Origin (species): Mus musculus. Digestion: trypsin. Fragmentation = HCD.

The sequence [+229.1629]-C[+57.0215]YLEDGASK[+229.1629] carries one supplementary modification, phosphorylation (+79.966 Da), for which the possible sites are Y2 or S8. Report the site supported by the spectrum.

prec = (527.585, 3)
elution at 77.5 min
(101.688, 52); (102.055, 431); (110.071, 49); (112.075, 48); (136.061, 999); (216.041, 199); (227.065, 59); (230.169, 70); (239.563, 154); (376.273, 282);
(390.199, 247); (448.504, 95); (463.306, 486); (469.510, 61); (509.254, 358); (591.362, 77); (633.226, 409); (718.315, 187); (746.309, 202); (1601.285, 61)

A fit to y(2)+ at 463.306, b(2)+ at 633.226 and b(3)+ at 746.309 is obtained with Y2 and not with S8. So it is Y2: [+229.1629]-C[+57.0215]Y[+79.9663]LEDGASK[+229.1629].

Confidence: 0.99
Assigned peaks:
ion	m/z
y(2)+	463.306
immonium E	102.055
b(2)+	633.226
y(1)+	376.273
b(1)+	390.199
b(3)+	746.309
immonium Y(ph)	216.041
a(3)+	718.315
y(4)+	591.362
intact tag	230.169